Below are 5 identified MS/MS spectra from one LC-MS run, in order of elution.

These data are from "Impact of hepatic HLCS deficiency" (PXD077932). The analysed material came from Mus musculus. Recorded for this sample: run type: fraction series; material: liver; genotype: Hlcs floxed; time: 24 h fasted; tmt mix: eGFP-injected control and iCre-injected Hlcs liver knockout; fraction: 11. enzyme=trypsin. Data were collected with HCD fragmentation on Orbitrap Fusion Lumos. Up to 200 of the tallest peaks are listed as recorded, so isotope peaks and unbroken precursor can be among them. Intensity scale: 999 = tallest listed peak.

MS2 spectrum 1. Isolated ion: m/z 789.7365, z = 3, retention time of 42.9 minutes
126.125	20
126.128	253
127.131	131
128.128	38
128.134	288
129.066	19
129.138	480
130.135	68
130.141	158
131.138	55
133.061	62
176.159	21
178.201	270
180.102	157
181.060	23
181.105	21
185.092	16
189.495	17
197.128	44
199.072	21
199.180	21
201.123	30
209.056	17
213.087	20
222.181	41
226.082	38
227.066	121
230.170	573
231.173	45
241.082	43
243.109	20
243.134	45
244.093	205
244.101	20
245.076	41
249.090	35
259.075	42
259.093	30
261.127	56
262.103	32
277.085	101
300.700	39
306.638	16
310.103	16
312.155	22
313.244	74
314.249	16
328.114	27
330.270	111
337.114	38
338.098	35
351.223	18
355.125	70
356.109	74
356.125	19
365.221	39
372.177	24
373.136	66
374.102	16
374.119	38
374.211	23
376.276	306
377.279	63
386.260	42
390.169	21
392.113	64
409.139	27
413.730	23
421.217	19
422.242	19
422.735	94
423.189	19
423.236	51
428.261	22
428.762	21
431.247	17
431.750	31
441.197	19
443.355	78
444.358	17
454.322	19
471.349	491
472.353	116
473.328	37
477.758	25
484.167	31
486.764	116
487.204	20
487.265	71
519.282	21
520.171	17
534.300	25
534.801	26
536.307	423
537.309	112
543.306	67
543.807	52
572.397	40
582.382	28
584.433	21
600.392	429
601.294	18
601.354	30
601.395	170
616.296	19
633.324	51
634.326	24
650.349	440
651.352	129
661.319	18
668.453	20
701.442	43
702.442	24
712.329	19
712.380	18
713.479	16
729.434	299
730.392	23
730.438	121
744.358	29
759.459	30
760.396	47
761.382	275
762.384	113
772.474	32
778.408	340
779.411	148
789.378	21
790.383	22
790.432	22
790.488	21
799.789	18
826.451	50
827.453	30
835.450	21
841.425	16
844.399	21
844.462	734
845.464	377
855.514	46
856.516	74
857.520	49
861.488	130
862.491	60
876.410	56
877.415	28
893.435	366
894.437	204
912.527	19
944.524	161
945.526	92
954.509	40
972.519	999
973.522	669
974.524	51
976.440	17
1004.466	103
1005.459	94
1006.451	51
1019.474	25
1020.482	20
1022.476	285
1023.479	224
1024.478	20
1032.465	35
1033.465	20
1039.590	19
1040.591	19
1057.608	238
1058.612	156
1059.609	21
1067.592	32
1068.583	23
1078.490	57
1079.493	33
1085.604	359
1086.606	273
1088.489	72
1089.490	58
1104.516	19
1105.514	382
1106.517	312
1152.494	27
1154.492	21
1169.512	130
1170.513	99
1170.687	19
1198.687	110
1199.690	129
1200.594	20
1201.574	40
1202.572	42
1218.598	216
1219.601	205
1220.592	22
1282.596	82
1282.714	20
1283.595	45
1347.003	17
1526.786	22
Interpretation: K(tmt)LEEDQIIM(ox)EDQNC(cam)K(tmt) 98%
Theoretical neutral mass: 2366.1863 Da | Share of listed intensity explained: 84% | Neutral mass: 2366.188 Da
Peak labels: reporter 126.125, reporter 126.128, reporter 127.131, reporter 128.128, reporter 128.134, reporter 129.138, reporter 130.135, reporter 130.141, reporter 131.138, int ED-H2O 227.066, intact tag 230.170, intact tag isotope 231.173, int EE-H2O 241.082, int QN 243.109, int LE 243.134, int DQ 244.093, int ED 245.076, int M(ox)E-CO 249.090, int M(ox)E-H2O 259.075, int EE 259.093, int IM(ox) 261.127, int M(ox)E 277.085, b3++ 300.700, a1 330.270, int EDQ-H2O 355.125, int EED-H2O 356.109, int EDQ-H2O isotope 356.125, b4++ 365.221, int LEE 372.177, int EDQ 373.136, int M(ox)ED-H2O 374.102, int EED 374.119, int IIM(ox) 374.211, y1 376.276, y1 isotope 377.279, int IM(ox)E 390.169, int M(ox)ED 392.113, b5-H2O++ 413.730, b5++ 422.735, b5++ isotope 423.236, a2 443.355, a2 isotope 444.358, b2-NH3 454.322, b2 471.349, b2 isotope 472.353, b6-H2O++ 477.758, b6++ 486.764, int LEED 487.204, b6++ isotope 487.265, y2-NH3 519.282, int M(ox)EDQ 520.171, b7-H2O++ 534.300, b7-H2O++ isotope 534.801, y2 536.307, y2 isotope 537.309, b7++ 543.306, b7++ isotope 543.807, a3 572.397, b3-H2O 582.382, b3 600.392, b3 isotope 601.395, y3-NH3 633.324, y3-NH3 isotope 634.326, y3 650.349, y3 isotope 651.352, a4 701.442, a4 isotope 702.442, b4 729.434, b4 isotope 730.438, y4-H2O 760.396, y4-NH3 761.382, y4-NH3 isotope 762.384, y4 778.408, y4 isotope 779.411, b5-H2O 826.451, b5-H2O isotope 827.453, b5 844.462, b5 isotope 845.464, y5-NH3 876.410, y5-NH3 isotope 877.415, y5 893.435, y5 isotope 894.437, a6 944.524, a6 isotope 945.526, b6-H2O 954.509, b6 972.519, b6 isotope 973.522, b6 2nd isotope 974.524, y6-H2O 1004.466, y6 1022.476, y6 isotope 1023.479, y6 2nd isotope 1024.478, a7 1057.608, a7 isotope 1058.612, a7 2nd isotope 1059.609, b7-H2O 1067.592, b7 1085.604, b7 isotope 1086.606, y7-CH4SO 1105.514, y7-CH4SO isotope 1106.517, y7-NH3 1152.494, y7 1169.512, y7 isotope 1170.513, a8 1170.687, b8 1198.687, b8 isotope 1199.690, y8-CH4SO 1218.598, y8-CH4SO isotope 1219.601, y8 1282.596, y8 isotope 1283.595

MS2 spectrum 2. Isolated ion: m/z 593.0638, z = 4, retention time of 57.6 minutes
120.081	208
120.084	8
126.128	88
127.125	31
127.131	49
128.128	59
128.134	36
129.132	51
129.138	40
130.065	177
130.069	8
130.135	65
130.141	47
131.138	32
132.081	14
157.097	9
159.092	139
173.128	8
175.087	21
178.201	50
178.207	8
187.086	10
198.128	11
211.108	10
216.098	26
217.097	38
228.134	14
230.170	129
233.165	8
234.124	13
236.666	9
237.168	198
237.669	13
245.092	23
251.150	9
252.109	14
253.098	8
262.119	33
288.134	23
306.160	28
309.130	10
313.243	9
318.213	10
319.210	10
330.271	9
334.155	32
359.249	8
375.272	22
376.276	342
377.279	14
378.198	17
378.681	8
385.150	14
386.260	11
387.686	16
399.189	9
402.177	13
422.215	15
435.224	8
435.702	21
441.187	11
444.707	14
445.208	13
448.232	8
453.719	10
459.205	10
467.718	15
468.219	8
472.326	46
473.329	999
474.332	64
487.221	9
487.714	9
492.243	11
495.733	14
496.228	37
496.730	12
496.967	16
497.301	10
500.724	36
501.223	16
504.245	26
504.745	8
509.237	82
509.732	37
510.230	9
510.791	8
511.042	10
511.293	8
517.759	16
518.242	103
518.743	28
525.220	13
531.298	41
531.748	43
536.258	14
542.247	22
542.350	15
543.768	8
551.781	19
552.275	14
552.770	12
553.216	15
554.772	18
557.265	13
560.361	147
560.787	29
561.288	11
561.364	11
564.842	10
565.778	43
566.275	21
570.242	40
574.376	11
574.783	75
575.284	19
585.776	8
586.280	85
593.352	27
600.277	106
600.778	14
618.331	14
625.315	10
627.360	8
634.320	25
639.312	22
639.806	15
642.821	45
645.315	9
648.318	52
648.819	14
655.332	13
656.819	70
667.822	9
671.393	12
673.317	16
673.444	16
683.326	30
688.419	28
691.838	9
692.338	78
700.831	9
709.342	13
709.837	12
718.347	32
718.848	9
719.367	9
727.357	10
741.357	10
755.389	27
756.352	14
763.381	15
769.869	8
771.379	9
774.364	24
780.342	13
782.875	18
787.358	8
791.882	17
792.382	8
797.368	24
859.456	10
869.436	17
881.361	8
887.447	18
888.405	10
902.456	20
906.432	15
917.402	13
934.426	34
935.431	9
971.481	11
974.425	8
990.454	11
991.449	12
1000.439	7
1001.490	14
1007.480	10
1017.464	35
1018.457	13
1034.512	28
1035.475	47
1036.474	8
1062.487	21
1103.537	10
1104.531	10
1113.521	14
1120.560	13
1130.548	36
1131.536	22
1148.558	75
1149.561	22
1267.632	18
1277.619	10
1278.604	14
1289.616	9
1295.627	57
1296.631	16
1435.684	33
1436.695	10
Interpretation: FNGGGHINHTIFWTNLSPK(tmt) 99%
Theoretical neutral mass: 2368.2279 Da | Share of listed intensity explained: 65% | Neutral mass: 2368.226 Da
Peak labels: imm(F) 120.081, reporter 126.128, reporter 127.125, reporter 127.131, reporter 128.128, reporter 128.134, reporter 129.132, reporter 129.138, reporter 130.135, reporter 130.141, reporter 131.138, imm(W) 159.092, int TN 216.098, int IN 228.134, intact tag 230.170, a2 234.124, y2++ 237.168, y2++ isotope 237.669, b2-NH3 245.092, int HI 251.150, int NH 252.109, b2 262.119, int WT 288.134, int FW-CO 306.160, int GGGH 309.130, int FW 334.155, y1-NH3 359.249, y1 376.276, y1 isotope 377.279, b8++ 399.189, int WTN 402.177, int GHIN 422.215, b9-NH3++ 459.205, b9++ 467.718, b9++ isotope 468.219, y2 473.329, y2 isotope 474.332, b10-H2O++ 509.237, b10++ 518.242, b10++ isotope 518.743, a6 542.247, y3-H2O 542.350, b6-NH3 553.216, y3 560.361, y3 isotope 561.364, b11-H2O++ 565.778, b11-H2O++ isotope 566.275, b6 570.242, b11++ 574.783, b11++ isotope 575.284, b12-H2O++ 639.312, b12-NH3++ 639.806, b12++ 648.318, b12++ isotope 648.819, a7 655.332, y4 673.444, b7 683.326, b13++ 741.357, b8-NH3 780.342, b14-H2O++ 782.875, b14++ 791.882, b14++ isotope 792.382, b8 797.368, a9 906.432, b9-NH3 917.402, b9 934.426, b9 isotope 935.431, a10 1007.480, b10-H2O 1017.464, b10 1035.475, b10 isotope 1036.474, a11 1120.560, b11-H2O 1130.548, b11-NH3 1131.536, b11 1148.558, b11 isotope 1149.561, a12 1267.632, b12-H2O 1277.619, b12-NH3 1278.604, b12 1295.627, b12 isotope 1296.631

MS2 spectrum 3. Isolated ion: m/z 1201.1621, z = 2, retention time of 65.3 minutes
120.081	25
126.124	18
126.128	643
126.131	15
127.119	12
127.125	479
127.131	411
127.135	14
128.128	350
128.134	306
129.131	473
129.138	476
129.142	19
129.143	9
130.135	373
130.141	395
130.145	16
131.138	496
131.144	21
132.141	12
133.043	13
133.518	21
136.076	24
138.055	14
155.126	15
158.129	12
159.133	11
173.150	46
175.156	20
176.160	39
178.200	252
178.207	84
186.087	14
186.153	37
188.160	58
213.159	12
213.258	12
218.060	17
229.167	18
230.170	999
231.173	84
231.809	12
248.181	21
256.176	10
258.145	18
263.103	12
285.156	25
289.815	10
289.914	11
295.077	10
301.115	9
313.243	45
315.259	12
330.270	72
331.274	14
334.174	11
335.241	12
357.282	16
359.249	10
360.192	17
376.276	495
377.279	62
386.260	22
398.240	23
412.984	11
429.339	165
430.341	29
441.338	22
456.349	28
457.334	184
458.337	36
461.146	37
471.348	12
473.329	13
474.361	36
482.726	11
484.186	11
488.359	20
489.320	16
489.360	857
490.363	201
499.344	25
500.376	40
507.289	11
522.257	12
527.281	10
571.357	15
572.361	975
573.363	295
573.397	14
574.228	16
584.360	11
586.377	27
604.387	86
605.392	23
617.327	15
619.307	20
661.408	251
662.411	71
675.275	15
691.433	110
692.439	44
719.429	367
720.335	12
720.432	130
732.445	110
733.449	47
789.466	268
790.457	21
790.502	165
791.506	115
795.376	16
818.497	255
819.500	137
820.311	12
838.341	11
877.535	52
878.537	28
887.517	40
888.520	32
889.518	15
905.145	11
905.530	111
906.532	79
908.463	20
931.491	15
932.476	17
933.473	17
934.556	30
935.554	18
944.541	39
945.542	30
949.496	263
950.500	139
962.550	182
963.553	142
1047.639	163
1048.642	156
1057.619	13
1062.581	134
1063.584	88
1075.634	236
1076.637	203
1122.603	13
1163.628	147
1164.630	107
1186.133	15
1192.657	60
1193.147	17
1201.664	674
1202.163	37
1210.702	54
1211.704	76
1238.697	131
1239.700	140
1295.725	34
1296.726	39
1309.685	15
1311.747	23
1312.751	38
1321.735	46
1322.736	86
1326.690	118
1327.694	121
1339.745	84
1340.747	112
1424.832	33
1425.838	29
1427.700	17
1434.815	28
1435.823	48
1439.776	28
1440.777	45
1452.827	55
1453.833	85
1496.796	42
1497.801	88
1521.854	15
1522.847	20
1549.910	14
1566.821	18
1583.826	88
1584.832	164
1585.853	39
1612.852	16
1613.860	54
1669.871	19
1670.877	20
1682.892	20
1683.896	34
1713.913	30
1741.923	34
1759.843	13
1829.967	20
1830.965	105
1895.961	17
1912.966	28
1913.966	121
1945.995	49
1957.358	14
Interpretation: K(tmt)VDFVSGLYTLC(cam)GAGDIK(tmt) 95%
Theoretical neutral mass: 2400.3129 Da | Share of listed intensity explained: 84% | Neutral mass: 2400.310 Da
Peak labels: imm(F) 120.081, reporter 126.124, reporter 126.128, reporter 126.131, reporter 127.119, reporter 127.125, reporter 127.131, reporter 127.135, reporter 128.128, reporter 128.134, reporter 129.131, reporter 129.138, reporter 129.142, reporter 129.143, reporter 130.135, reporter 130.141, reporter 130.145, reporter 131.138, reporter 131.144, reporter isotope 132.141, imm(C(cam)) 133.043, imm(Y) 136.076, int GAG 186.087, int C(cam)G 218.060, intact tag 230.170, intact tag isotope 231.173, int SGL 258.145, int DF 263.103, int GAGD 301.115, a1 330.270, a1 isotope 331.274, int FVS 334.174, y1-NH3 359.249, y1 376.276, y1 isotope 377.279, a2 429.339, a2 isotope 430.341, b2 457.334, b2 isotope 458.337, y2-H2O 471.348, y2 489.360, y2 isotope 490.363, b3 572.361, b3 isotope 573.363, y3-H2O 586.377, y3 604.387, y3 isotope 605.392, y4 661.408, y4 isotope 662.411, a4 691.433, a4 isotope 692.439, b4 719.429, b4 isotope 720.432, y5 732.445, y5 isotope 733.449, y6 789.466, a5 790.502, a5 isotope 791.506, b5 818.497, b5 isotope 819.500, a6 877.535, a6 isotope 878.537, b6-H2O 887.517, b6-H2O isotope 888.520, b6-H2O 2nd isotope 889.518, b6 905.530, b6 isotope 906.532, y7-H2O 931.491, y7-NH3 932.476, y7-NH3 isotope 933.473, a7 934.556, a7 isotope 935.554, b7-H2O 944.541, b7-H2O isotope 945.542, y7 949.496, y7 isotope 950.500, b7 962.550, b7 isotope 963.553, a8 1047.639, a8 isotope 1048.642, b8-H2O 1057.619, y8 1062.581, y8 isotope 1063.584, b8 1075.634, b8 isotope 1076.637, y9 1163.628, y9 isotope 1164.630, prec-NH3++ 1192.657, a9 1210.702, a9 isotope 1211.704, b9 1238.697, b9 isotope 1239.700, a10 1311.747, b10-H2O 1321.735, y10 1326.690, y10 isotope 1327.694, b10 1339.745, b10 isotope 1340.747, a11 1424.832, a11 isotope 1425.838, b11-H2O 1434.815, b11-H2O isotope 1435.823, y11 1439.776, y11 isotope 1440.777, b11 1452.827, b11 isotope 1453.833, y12 1496.796, y13 1583.826, y13 isotope 1584.832, b12 1612.852, b13 1669.871, b13 isotope 1670.877, y14 1682.892, y14 isotope 1683.896, y15 1829.967, b16 1912.966

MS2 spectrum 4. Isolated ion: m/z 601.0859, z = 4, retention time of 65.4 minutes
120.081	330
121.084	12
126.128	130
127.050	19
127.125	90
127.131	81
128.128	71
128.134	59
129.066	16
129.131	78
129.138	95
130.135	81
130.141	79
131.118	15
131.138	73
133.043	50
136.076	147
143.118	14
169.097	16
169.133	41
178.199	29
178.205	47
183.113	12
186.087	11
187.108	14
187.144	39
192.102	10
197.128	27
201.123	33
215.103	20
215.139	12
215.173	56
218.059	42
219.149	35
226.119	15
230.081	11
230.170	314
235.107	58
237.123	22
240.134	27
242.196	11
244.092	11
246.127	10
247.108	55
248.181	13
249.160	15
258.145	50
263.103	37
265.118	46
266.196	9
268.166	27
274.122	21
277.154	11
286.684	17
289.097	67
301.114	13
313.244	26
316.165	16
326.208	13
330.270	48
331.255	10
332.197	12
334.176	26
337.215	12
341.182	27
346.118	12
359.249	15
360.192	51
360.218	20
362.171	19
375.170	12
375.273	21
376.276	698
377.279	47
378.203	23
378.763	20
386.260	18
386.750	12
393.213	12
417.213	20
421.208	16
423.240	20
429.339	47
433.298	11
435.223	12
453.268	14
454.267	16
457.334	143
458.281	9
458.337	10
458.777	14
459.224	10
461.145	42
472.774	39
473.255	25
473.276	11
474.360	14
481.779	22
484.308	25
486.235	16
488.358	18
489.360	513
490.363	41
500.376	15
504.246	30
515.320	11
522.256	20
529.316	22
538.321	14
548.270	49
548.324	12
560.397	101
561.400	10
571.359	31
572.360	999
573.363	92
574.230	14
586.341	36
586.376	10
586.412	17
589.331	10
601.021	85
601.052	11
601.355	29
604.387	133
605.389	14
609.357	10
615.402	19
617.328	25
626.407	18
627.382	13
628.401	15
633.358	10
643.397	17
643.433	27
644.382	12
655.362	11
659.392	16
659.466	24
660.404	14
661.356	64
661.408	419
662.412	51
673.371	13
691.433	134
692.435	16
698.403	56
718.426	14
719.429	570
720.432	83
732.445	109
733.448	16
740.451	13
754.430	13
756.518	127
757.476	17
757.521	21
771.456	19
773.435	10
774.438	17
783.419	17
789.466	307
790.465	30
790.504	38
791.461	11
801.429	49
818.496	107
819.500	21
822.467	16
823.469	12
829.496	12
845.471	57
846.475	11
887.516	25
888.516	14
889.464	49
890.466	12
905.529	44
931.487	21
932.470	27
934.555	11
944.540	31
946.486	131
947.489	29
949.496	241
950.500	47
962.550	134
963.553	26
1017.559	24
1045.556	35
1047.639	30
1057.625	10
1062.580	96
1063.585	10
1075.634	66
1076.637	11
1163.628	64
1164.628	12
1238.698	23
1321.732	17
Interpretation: K(tmt)VDFVSGLYTLC(cam)GAGDIK(tmt) 98%
Theoretical neutral mass: 2400.3129 Da | Share of listed intensity explained: 79% | Neutral mass: 2400.314 Da
Peak labels: imm(F) 120.081, imm(F) isotope 121.084, reporter 126.128, reporter 127.125, reporter 127.131, reporter 128.128, reporter 128.134, int GA 129.066, reporter 129.131, reporter 129.138, reporter 130.135, reporter 130.141, reporter 131.138, imm(C(cam)) 133.043, imm(Y) 136.076, int VS-H2O 169.097, int GAG 186.087, int VS 187.108, int TL-CO 187.144, int TL-H2O 197.128, int VD 215.103, int TL 215.139, int C(cam)G 218.059, intact tag 230.170, int DF-CO 235.107, int YT-CO 237.123, int SGL-H2O 240.134, int AGD 244.092, int LC(cam)-CO 246.127, int YT-H2O 247.108, int LY-CO 249.160, int SGL 258.145, int DF 263.103, int YT 265.118, int LC(cam) 274.122, int LY 277.154, b3++ 286.684, int C(cam)GA 289.097, int GAGD 301.114, int FVS-H2O 316.165, a1 330.270, int FVS 334.176, int C(cam)GAG 346.118, y1-NH3 359.249, int LYT-H2O 360.192, b4++ 360.218, int VDF 362.171, int TLC(cam) 375.170, y1 376.276, y1 isotope 377.279, int LYT 378.203, int SGLY 421.208, a2 429.339, int GLYT 435.223, b6++ 453.268, b2 457.334, b2 isotope 458.337, b7-H2O++ 472.774, b7-H2O++ isotope 473.276, b7++ 481.779, y2 489.360, y2 isotope 490.363, b8-H2O++ 529.316, b8++ 538.321, b3 572.360, b3 isotope 573.363, y3-H2O 586.376, y3 604.387, y3 isotope 605.389, y4-H2O 643.397, y4-NH3 644.382, y4 661.408, y4 isotope 662.412, a4 691.433, a4 isotope 692.435, b4 719.429, b4 isotope 720.432, y5 732.445, y5 isotope 733.448, y6-H2O 771.456, y13-H2O++ 783.419, y6 789.466, y6 isotope 790.465, a5 790.504, y6 2nd isotope 791.461, b5 818.496, b5 isotope 819.500, b6-H2O 887.516, b6-H2O isotope 888.516, b6 905.529, y7-H2O 931.487, y7-NH3 932.470, a7 934.555, b7-H2O 944.540, y7 949.496, y7 isotope 950.500, b7 962.550, b7 isotope 963.553, y8-NH3 1045.556, a8 1047.639, b8-H2O 1057.625, y8 1062.580, y8 isotope 1063.585, b8 1075.634, b8 isotope 1076.637, y9 1163.628, y9 isotope 1164.628, b9 1238.698, b10-H2O 1321.732

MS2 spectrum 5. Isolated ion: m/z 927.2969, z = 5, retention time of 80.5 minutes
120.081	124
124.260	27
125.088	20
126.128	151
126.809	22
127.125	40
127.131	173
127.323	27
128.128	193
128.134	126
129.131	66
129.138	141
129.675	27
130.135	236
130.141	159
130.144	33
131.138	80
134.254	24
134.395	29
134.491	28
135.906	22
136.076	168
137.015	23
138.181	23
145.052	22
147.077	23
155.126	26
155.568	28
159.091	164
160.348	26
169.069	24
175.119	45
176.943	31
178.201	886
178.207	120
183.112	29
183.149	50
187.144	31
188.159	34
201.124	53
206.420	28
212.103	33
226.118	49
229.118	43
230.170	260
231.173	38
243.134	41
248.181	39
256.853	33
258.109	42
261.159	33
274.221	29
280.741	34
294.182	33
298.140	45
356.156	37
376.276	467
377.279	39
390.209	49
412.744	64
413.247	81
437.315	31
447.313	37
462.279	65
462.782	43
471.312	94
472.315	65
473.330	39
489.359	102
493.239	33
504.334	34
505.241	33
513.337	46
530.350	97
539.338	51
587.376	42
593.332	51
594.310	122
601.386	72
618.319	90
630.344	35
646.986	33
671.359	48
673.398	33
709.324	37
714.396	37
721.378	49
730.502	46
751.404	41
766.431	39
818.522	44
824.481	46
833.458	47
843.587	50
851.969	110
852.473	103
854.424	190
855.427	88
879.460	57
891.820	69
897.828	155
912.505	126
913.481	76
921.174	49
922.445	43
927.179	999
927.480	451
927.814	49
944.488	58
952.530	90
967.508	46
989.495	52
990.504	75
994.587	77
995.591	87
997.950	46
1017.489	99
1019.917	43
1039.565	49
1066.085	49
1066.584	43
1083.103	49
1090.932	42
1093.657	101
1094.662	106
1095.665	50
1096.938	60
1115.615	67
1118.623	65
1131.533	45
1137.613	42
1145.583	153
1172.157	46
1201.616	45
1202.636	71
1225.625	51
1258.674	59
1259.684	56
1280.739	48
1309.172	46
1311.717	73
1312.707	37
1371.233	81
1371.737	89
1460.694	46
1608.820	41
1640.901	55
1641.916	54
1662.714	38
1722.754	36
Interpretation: (tmt)-NYSPYYNTIDDLK(tmt)DQIVDLTVGNNK(tmt)TLLDIDNTR at M+1 90%
Theoretical neutral mass: 4630.4375 Da | Share of listed intensity explained: 28% | Neutral mass: 4631.448 Da (M+1 peak)
Peak labels: reporter 126.128, reporter 127.125, reporter 127.131, reporter 128.128, reporter 128.134, reporter 129.131, reporter 129.138, reporter 130.135, reporter 130.141, reporter 130.144, reporter 131.138, imm(Y) 136.076, y1 175.119, intact tag 230.170, intact tag isotope 231.173, y3 390.209, y4 505.241, b3 594.310, y5 618.319, y11++ 766.431, y13++ 851.969, y13++ isotope 852.473, b5 854.424, b5 isotope 855.427, a6 989.495, a6 isotope 990.504, b6 1017.489, y17++ 1066.085, y17++ isotope 1066.584, y18++ 1115.615, b7 1131.533, y19++ 1172.157, b16++ 1201.616, b10 1460.694